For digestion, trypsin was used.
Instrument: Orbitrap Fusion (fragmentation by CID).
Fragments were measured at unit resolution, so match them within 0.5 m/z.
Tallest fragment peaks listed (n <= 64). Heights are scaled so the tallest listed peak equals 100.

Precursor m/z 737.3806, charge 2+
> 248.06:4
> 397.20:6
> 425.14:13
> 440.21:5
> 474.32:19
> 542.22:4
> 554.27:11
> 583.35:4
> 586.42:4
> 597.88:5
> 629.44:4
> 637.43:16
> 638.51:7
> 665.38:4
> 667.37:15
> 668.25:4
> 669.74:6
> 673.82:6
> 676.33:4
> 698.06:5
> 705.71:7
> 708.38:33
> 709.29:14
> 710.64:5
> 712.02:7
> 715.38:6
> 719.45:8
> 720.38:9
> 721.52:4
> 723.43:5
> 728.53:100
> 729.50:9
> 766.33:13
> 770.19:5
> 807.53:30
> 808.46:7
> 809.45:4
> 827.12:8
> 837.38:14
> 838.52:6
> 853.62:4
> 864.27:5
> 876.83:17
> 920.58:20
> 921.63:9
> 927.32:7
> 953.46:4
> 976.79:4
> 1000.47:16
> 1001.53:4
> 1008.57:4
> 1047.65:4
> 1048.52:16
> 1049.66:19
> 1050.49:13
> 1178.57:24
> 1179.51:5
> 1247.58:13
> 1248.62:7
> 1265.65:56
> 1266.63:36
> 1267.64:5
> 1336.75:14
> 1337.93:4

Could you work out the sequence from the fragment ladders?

With m/z 737.3806 and charge 2+, the precursor has a neutral mass of 1472.747 Da.

The y ladder begins at 19.018 (water plus a proton) and is read from the C-terminus:
y? 474.32: +455.30 = a gap (residues unknown)
y? 637.43: +163.11 = Y
y? 708.38: +70.95 = A
y? 807.53: +99.15 = V
y? 920.58: +113.05 = L/I
y? 1049.66: +129.08 = E
y? 1178.57: +128.91 = E
y? 1265.65: +87.08 = S
y? 1336.75: +71.10 = A
Spacing between the final y ion and MH+: 137.00 = H

b ions read from the N-terminal end; the starting point is a proton (1.007):
b? 425.14: +424.13 = a gap (residues unknown)
b? 554.27: +129.13 = E
b? 667.37: +113.10 = L/I
b? 766.33: +98.96 = V
b? 837.38: +71.05 = A
b? 1000.47: +163.09 = Y
From the last b ion to the whole peptide (MH+ - H2O): 455.27 = a gap (residues unknown)

That gives HASEELVAY<455.30>; these steps do not settle the rest. Mass does not tell L from I, so L stands for either.

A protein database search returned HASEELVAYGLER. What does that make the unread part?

GLER weighs 455.249, for the gap of 455.30.
The whole peptide comes to 1472.726 Da, against 1472.747 measured.

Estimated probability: 99%
Fragment annotation: y4 = 474.32, y5 = 637.43, y6 = 708.38, y7 = 807.53, y8 = 920.58, y9 = 1049.66, y10 = 1178.57, y11 = 1265.65, y12 = 1336.75, b4 = 425.14, b5 = 554.27, b6 = 667.37, b7 = 766.33, b8 = 837.38, b9 = 1000.47, y11-H2O = 1247.58, a4 = 397.20, precursor-H2O(2+) = 728.53, y5 13C = 638.51, b6 13C = 668.25, y6 13C = 709.29, y7 13C = 808.46, b8 13C = 838.52, y8 13C = 921.63, b9 13C = 1001.53, y9 13C = 1050.49, y10 13C = 1179.51, y11 13C = 1266.63, y12 13C = 1337.93